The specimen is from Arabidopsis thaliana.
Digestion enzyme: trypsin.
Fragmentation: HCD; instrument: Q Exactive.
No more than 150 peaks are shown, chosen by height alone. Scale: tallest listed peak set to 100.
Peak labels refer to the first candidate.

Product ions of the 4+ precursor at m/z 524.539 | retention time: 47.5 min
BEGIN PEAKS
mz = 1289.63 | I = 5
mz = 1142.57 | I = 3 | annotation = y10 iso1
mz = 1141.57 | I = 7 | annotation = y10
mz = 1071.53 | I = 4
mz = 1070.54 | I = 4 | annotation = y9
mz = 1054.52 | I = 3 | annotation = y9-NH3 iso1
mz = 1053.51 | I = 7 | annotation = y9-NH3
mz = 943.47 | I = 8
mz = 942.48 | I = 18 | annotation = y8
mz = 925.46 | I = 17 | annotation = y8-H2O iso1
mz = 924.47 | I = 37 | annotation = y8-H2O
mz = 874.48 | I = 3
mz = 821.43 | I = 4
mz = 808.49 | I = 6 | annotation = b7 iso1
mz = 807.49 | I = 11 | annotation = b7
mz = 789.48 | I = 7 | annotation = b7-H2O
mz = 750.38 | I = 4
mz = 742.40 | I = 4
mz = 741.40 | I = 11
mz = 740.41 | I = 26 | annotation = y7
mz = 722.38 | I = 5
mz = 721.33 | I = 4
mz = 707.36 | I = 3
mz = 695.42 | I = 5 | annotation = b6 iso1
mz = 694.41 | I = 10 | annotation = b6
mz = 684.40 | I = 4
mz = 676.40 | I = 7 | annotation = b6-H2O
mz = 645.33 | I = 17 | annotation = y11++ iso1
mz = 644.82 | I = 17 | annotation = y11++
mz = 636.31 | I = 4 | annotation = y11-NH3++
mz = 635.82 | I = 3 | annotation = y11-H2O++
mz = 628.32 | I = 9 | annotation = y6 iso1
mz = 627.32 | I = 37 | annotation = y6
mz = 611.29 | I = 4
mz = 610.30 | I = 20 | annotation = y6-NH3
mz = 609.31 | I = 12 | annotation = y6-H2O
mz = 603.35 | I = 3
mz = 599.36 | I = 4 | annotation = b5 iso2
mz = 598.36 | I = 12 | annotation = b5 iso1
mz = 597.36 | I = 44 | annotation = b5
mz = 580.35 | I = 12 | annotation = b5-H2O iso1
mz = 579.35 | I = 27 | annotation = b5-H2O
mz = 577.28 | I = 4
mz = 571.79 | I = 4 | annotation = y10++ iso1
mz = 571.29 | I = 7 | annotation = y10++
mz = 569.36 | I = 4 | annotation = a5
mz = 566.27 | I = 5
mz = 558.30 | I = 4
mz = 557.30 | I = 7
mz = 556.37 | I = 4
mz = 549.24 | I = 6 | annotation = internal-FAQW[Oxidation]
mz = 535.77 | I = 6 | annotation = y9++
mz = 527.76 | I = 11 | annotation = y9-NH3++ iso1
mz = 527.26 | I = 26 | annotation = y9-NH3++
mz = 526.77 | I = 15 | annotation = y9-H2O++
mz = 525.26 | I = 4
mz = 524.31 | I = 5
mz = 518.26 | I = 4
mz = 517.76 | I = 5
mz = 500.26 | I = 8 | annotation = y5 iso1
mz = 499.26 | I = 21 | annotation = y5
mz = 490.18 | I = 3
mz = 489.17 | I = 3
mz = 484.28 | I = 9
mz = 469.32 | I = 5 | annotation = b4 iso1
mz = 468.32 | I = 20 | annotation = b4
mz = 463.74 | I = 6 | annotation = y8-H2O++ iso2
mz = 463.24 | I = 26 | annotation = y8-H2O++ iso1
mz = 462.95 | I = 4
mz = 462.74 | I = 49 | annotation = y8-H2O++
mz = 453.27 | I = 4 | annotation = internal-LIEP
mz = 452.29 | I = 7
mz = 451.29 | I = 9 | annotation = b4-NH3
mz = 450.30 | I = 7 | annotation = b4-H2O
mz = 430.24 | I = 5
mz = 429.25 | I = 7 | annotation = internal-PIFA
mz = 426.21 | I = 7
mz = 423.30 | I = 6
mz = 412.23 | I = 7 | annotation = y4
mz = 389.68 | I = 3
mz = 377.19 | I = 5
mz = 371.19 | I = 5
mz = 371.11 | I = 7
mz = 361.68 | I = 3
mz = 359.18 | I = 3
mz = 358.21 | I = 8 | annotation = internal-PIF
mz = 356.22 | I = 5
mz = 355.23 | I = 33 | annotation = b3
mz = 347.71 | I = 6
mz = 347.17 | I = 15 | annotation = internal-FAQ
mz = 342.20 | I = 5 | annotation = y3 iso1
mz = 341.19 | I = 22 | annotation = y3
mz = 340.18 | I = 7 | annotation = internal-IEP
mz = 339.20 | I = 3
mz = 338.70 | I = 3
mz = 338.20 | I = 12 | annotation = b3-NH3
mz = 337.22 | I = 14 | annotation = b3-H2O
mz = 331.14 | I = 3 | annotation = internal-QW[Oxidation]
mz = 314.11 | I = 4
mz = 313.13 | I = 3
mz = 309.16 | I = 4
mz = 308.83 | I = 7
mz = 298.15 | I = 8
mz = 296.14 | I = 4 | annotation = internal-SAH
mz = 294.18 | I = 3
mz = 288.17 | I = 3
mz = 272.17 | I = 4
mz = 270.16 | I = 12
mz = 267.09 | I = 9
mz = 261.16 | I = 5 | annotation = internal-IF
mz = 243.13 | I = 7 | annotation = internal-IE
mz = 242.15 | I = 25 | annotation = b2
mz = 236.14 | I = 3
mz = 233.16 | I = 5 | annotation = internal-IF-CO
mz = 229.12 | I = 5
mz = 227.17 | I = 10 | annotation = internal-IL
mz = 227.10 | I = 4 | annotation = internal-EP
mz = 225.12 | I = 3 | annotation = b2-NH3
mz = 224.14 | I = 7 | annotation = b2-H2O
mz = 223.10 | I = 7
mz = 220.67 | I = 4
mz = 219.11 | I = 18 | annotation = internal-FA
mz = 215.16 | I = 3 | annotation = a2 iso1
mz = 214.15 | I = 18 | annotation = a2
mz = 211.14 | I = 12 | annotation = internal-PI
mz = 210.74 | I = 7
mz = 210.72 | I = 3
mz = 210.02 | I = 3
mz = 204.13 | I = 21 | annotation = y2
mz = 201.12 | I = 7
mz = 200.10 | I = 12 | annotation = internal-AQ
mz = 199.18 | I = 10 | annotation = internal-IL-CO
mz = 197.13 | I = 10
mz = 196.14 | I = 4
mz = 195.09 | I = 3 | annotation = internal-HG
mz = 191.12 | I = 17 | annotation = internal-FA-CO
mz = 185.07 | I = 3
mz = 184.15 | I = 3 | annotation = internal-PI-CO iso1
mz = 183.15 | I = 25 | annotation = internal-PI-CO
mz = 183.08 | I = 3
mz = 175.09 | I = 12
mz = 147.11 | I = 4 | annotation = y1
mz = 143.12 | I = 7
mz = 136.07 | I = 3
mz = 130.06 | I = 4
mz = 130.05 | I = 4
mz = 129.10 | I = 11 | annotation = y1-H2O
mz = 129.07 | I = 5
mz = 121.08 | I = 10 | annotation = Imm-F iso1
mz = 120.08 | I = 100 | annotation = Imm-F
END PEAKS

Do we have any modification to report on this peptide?
Yes. To report: oxidation on W11.

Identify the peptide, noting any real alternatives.
- QILIEPIFAQW[Oxidation]IQSAHGK (prob. 0.90)

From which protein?
Photosystem I P700 chlorophyll a apoprotein A2 (psaB, P56767), residues 452 to 469 (not unique: other genes encoding it, 2).

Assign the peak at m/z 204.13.
It is y2 at m/z 204.13: the last 2 residues (GK), charge 1+.